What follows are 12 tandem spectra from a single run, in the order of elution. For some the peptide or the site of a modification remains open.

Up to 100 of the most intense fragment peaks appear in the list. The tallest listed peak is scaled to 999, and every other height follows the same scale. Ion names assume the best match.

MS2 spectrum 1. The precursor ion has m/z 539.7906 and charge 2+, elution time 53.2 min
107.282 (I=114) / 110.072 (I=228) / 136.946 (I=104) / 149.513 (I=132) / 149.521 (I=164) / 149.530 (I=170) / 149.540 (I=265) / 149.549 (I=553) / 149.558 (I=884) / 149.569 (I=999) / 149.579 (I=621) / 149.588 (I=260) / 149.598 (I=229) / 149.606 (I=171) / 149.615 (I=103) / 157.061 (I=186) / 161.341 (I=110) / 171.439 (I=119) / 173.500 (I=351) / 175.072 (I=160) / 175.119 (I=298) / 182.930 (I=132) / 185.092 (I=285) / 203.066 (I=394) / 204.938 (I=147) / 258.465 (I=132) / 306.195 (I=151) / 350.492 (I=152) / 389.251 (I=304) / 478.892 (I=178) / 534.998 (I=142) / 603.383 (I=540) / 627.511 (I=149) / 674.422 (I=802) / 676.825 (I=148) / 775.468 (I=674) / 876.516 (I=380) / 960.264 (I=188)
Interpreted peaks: no ion series assigned
Possible sequences: no confident match

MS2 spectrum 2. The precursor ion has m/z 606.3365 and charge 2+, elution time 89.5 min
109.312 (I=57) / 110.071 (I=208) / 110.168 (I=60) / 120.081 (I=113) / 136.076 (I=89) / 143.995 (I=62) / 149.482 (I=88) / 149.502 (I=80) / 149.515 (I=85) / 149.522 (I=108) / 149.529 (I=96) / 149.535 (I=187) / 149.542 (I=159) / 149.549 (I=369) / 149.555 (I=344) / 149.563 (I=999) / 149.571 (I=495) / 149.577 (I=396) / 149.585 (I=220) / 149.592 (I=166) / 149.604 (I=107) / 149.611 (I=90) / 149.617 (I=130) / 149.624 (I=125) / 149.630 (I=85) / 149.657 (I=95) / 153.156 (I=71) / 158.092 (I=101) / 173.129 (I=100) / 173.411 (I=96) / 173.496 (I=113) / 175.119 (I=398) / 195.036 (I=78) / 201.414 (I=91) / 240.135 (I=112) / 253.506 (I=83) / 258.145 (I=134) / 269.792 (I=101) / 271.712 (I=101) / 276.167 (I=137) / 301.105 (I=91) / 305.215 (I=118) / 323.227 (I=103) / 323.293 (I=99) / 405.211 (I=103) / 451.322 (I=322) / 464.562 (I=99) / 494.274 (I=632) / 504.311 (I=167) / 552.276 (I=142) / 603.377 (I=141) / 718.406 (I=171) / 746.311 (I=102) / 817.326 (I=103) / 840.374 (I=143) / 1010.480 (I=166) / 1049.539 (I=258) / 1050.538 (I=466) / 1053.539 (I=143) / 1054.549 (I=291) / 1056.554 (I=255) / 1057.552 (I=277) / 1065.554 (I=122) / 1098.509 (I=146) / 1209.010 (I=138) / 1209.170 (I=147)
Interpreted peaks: [(175.119, "y1+ +R"), (494.274, "y4+ +FTA"), (504.311, "b3+ +[TMTpro]-GAA"), (603.377, "b4+ +V"), (718.406, "b5+ +D"), (158.092, "y1-NH3+"), (120.081, "immonium F"), (305.215, "whole tag")]
Possible sequences:
1. [TMTpro]-GAAVDFTAR, probability 45%

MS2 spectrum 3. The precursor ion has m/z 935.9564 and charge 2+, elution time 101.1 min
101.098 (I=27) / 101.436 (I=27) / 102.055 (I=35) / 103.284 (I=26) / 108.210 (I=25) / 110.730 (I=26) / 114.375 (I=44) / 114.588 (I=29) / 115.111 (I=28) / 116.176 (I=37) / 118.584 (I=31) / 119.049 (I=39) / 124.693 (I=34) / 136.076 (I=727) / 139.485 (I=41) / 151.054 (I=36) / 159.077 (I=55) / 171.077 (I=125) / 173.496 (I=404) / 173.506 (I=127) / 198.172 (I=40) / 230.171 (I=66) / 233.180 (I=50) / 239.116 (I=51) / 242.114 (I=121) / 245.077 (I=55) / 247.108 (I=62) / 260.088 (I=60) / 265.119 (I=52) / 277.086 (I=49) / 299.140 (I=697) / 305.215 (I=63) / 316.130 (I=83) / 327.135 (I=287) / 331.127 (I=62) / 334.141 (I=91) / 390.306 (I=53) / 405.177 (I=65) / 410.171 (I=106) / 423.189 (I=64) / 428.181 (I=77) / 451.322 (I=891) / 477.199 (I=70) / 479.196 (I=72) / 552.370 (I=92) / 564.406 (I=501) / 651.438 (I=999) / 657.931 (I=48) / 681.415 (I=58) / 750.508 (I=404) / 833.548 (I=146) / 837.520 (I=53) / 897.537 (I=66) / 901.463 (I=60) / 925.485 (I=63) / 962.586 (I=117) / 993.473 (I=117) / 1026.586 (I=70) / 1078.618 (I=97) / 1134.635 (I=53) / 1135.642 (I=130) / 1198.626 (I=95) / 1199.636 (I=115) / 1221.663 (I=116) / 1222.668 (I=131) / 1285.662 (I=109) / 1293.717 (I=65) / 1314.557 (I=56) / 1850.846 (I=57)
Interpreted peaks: no ion series assigned
Possible sequences: unknown

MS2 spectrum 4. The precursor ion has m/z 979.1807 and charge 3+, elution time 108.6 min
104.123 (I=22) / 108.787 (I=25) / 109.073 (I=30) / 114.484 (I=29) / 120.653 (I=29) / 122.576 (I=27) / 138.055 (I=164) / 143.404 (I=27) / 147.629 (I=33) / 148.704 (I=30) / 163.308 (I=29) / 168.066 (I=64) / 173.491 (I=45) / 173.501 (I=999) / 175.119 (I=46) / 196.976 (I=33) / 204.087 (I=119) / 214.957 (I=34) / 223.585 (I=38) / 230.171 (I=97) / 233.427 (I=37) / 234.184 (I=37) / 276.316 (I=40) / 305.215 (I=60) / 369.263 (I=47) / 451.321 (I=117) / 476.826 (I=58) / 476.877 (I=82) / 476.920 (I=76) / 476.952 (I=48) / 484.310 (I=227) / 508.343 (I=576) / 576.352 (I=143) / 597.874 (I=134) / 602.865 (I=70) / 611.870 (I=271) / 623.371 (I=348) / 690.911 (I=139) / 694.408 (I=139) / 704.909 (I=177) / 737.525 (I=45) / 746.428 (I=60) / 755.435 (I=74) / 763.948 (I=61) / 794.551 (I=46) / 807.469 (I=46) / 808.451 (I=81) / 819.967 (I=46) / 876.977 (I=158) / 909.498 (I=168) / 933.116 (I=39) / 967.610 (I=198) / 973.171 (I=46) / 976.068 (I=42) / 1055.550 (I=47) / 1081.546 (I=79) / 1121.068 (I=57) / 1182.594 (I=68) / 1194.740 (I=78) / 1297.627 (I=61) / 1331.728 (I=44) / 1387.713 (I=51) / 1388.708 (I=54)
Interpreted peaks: [(451.321, "y1+ +K[TMTpro]"), (737.525, "b1+ +[TMTpro]-K[TMTpro]"), (369.263, "b1++"), (690.911, "b6++"), (755.435, "b7++ +E"), (819.967, "b8++ +E"), (746.428, "b7-H2O++"), (973.171, "p-H2O+++"), (305.215, "whole tag")]
Possible sequences:
1. [TMTpro]-K[TMTpro]RQTEEEEGEDNHFFK[TMTpro], probability 35%

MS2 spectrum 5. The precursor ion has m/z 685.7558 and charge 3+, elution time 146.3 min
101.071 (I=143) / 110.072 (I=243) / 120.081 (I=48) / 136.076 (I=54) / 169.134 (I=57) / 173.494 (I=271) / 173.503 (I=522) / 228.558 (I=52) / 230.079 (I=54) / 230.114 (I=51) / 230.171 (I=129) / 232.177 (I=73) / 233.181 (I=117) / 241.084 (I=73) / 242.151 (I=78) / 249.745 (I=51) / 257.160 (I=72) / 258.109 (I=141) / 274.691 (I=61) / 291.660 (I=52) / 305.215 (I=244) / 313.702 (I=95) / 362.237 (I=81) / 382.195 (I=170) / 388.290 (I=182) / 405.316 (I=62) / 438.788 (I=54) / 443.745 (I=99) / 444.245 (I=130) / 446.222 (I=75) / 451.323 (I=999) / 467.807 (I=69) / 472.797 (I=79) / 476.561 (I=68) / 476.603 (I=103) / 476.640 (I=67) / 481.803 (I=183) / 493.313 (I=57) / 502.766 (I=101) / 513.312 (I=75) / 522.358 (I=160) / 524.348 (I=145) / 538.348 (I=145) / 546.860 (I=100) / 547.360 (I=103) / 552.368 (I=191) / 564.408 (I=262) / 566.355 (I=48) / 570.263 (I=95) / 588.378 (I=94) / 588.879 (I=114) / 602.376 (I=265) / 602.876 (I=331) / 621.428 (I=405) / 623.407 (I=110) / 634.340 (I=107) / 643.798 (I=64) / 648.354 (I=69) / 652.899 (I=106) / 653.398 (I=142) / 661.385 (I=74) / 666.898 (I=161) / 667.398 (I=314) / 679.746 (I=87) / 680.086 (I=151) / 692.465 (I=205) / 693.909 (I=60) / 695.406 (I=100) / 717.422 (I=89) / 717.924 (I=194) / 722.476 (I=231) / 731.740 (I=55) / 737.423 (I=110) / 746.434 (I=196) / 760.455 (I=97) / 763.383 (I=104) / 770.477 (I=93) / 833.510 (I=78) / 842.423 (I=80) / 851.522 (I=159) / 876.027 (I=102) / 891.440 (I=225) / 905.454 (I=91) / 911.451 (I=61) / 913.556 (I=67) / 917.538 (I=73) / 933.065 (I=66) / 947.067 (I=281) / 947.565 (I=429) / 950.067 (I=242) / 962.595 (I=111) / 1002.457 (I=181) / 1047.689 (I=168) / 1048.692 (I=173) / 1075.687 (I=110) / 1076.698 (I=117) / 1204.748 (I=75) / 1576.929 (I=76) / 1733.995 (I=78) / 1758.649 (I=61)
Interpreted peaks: [(451.323, "y1+ +K[TMTpro]"), (564.408, "y2+ +L"), (621.428, "y3+ +G"), (722.476, "y4+ +T"), (851.522, "y5+ +E"), (962.595, "b6+"), (481.803, "b6++"), (1075.687, "b7+ +L"), (538.348, "b7++"), (602.376, "b8++ +Q"), (666.898, "b9++ +E"), (717.422, "b10++ +T"), (833.510, "y5-H2O+"), (1576.929, "y12-NH3+"), (472.797, "b6-H2O++"), (737.423, "b11-NH3++"), (1047.689, "a7+"), (679.746, "p-NH3+++"), (101.071, "immonium Q"), (305.215, "whole tag"), (602.876, "b8++ iso1"), (667.398, "b9++ iso1"), (680.086, "p-NH3+++ iso1"), (717.924, "b10++ iso1"), (1048.692, "a7+ iso1"), (1076.698, "b7+ iso1")]
Possible sequences:
1. [TMTpro]-RLTVTSLQETGLK[TMTpro] selected as M+1, probability 90%
Chemical formula: C78[13C]14H162N20[15N]4O27 | Backbone bonds with an ion: 7 of 12 | Residues the ladder does not order: R1-S6

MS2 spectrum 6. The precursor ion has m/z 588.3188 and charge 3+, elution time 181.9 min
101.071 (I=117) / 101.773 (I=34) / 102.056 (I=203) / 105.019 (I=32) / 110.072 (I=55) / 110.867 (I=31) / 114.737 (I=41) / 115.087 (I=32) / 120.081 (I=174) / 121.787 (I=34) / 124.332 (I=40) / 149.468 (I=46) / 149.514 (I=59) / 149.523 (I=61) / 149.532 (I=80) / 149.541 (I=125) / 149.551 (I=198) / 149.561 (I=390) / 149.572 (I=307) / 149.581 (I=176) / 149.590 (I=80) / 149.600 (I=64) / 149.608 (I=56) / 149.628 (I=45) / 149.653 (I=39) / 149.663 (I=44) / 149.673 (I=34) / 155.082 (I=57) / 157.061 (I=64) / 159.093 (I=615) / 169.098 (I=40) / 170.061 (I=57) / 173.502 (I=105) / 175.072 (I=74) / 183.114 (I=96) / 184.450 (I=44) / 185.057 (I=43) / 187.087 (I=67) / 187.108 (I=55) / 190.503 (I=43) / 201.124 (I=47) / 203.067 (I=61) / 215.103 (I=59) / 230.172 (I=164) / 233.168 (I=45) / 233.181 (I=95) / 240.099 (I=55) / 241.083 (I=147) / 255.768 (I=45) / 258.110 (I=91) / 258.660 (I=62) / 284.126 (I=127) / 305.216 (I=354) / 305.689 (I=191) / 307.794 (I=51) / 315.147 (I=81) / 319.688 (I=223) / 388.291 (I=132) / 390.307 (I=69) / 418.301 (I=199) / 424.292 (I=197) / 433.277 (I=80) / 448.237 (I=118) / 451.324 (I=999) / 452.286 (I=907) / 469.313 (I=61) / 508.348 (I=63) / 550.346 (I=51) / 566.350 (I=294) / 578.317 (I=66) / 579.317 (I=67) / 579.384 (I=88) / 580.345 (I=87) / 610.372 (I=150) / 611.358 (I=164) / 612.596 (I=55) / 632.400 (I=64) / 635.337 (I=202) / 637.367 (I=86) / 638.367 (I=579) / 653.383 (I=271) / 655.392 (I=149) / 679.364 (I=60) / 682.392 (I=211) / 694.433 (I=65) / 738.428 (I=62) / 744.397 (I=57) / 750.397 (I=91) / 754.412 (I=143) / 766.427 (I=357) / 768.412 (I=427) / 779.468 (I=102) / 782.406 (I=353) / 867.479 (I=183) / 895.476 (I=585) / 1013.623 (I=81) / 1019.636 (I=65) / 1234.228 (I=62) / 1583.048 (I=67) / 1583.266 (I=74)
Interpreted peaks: [(451.324, "y1+ +K[TMTpro]"), (611.358, "y2+ +C[Carbamidomethyl]"), (682.392, "y3+ +A"), (578.317, "b3+ +[TMTpro]-SEG"), (635.337, "b4+ +G"), (782.406, "b5+ +F"), (754.412, "a5+"), (102.056, "immonium E"), (120.081, "immonium F"), (159.093, "immonium W"), (305.216, "whole tag")]
Possible sequences:
1. [TMTpro]-SEGGFIWAC[Carbamidomethyl]K[TMTpro], probability 90%
Chemical formula: C68[13C]14H125N15[15N]4O21S | Backbone bonds with an ion: 6 of 9 | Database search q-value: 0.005 | Taxon: Mus musculus | Residues the ladder does not order: S1-G3, I6-W7

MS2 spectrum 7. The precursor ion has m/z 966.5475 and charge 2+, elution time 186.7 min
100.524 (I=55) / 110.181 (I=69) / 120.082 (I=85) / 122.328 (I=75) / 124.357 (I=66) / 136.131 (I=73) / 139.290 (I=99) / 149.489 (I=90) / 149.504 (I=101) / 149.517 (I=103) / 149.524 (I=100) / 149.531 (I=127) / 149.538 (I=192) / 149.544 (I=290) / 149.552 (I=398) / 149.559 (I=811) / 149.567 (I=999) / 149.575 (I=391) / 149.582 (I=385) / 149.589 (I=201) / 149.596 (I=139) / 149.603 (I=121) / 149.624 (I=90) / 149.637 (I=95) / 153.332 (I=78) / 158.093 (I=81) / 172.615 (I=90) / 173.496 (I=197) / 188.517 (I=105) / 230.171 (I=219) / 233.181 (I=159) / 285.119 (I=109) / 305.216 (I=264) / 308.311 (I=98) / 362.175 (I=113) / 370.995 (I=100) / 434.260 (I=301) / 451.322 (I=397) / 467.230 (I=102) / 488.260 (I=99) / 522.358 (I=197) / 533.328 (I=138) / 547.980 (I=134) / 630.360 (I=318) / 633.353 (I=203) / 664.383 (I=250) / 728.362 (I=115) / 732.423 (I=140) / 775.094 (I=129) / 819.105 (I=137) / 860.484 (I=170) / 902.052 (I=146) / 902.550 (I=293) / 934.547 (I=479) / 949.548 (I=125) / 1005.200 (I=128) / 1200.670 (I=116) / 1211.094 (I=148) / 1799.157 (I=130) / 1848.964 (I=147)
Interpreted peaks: no ion series assigned
Possible sequences: none found

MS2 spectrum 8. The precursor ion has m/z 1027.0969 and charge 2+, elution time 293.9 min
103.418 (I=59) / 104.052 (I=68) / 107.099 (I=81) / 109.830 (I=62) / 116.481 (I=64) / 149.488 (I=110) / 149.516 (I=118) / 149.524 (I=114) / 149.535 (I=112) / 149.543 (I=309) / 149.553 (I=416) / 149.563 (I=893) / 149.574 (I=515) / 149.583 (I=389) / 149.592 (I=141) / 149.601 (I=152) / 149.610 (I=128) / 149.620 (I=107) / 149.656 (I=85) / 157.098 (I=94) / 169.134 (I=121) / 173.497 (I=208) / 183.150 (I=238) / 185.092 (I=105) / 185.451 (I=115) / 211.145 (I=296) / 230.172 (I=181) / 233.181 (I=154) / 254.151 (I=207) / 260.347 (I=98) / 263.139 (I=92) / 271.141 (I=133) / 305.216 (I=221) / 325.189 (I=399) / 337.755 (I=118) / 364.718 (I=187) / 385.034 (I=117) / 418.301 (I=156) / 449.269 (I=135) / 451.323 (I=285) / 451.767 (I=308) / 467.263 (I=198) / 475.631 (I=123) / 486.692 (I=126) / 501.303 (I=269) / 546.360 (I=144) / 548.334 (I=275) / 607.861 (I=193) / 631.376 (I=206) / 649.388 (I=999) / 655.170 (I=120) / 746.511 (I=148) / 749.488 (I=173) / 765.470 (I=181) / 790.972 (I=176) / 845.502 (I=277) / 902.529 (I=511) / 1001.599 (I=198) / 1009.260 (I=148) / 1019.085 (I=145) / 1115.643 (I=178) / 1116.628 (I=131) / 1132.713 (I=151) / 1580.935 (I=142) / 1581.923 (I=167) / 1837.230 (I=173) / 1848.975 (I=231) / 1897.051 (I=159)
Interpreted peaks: no ion series assigned
Possible sequences: none found

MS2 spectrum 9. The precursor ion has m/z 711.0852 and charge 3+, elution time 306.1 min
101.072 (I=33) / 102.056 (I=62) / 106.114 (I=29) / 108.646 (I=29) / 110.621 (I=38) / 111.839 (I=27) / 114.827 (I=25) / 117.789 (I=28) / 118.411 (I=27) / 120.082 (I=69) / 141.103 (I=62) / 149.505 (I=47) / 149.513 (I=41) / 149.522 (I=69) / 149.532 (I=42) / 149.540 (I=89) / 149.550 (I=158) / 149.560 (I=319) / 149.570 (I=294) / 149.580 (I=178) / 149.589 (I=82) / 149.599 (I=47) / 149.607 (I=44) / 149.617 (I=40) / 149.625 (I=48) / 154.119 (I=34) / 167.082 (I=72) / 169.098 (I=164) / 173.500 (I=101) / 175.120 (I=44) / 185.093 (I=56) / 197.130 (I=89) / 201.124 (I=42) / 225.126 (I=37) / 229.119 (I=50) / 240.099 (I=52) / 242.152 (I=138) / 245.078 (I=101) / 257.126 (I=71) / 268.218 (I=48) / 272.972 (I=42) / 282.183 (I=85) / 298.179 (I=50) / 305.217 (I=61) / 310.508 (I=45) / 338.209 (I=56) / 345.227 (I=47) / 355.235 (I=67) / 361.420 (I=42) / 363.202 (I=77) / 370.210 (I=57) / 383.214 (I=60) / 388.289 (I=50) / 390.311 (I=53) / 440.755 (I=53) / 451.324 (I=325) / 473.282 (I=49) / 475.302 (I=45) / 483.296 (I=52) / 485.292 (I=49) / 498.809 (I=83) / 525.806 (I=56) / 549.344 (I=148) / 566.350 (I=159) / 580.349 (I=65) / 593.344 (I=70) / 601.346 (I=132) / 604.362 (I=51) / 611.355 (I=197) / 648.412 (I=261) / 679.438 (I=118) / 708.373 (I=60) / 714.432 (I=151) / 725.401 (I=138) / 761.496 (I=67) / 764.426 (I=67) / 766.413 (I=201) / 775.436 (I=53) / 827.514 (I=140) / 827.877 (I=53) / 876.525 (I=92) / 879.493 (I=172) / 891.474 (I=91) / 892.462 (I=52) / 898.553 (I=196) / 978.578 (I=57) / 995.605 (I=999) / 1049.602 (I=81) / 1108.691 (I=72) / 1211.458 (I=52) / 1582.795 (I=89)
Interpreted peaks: no ion series assigned
Possible sequences: no peptide assigned

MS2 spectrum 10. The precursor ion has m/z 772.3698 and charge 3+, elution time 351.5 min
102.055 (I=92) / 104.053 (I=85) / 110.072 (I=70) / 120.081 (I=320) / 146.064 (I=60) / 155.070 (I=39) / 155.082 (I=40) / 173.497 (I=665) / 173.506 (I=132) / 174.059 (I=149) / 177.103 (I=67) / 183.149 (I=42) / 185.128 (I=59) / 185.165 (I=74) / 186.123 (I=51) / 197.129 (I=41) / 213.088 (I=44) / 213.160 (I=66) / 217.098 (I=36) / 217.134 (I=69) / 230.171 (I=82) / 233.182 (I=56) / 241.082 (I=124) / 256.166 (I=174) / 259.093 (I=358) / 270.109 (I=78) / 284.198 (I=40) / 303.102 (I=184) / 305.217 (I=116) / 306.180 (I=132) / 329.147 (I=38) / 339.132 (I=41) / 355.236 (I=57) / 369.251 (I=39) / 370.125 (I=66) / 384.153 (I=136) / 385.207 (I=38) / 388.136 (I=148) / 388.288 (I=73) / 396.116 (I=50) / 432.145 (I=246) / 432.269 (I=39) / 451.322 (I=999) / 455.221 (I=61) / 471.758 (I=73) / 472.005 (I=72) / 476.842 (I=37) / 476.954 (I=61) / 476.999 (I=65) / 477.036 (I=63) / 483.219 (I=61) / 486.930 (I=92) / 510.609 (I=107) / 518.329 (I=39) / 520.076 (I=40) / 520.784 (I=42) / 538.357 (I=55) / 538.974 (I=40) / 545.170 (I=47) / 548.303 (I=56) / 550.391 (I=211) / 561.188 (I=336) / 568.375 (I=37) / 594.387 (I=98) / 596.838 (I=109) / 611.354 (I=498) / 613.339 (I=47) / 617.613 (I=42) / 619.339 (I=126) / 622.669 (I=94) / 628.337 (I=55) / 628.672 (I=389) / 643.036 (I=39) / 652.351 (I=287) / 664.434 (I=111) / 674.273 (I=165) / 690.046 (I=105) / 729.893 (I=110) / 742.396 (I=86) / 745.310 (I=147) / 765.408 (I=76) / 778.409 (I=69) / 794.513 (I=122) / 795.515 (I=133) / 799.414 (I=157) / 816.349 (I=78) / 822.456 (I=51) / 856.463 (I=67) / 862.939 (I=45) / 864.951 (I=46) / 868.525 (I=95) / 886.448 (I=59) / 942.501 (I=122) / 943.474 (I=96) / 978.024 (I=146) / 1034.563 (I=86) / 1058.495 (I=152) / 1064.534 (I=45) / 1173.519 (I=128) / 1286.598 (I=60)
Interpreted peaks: no ion series assigned
Possible sequences: unassigned

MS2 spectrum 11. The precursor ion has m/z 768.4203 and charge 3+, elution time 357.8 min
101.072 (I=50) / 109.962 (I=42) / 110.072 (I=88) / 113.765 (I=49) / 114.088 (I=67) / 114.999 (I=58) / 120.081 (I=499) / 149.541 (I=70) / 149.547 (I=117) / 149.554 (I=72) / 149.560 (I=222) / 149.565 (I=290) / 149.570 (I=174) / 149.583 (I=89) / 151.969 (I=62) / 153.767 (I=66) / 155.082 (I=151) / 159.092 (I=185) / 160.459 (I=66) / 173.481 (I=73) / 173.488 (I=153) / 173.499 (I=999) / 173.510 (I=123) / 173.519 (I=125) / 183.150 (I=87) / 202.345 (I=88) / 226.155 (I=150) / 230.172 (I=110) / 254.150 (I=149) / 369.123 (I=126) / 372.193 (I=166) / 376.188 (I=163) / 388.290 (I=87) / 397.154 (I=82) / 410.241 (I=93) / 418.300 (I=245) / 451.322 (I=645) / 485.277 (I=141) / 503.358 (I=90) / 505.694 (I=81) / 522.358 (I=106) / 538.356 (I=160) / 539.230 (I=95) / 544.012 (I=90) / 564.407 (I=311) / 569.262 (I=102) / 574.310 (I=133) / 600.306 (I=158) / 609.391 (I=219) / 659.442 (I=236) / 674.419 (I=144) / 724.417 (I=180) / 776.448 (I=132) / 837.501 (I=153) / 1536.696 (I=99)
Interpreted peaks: no ion series assigned
Possible sequences: none found

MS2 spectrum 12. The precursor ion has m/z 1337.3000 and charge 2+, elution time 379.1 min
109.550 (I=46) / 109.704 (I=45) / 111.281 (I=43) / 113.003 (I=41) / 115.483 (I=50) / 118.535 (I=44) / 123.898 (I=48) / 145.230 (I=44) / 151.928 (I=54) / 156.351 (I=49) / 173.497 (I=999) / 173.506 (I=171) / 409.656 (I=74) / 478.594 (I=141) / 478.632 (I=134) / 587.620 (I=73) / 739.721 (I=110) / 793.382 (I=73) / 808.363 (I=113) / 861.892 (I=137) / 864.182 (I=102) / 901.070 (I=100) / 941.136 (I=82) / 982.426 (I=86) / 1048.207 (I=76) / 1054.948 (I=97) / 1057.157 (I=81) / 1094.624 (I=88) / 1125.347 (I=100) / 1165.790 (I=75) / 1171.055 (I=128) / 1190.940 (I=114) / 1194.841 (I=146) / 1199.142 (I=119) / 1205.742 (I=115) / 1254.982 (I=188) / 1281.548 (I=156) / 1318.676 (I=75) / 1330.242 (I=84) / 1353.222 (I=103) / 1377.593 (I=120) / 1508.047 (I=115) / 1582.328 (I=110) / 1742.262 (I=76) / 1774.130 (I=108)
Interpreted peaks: no ion series assigned
Possible sequences: no confident match

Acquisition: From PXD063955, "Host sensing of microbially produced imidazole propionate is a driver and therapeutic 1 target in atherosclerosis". The sample analysed here came from Mus musculus. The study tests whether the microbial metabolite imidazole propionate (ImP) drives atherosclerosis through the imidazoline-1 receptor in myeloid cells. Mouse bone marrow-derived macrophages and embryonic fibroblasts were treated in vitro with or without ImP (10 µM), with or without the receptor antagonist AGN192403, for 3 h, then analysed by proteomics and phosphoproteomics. The digesting enzyme was trypsin. Fragmentation was carried out by HCD, with Orbitrap Fusion as the instrument.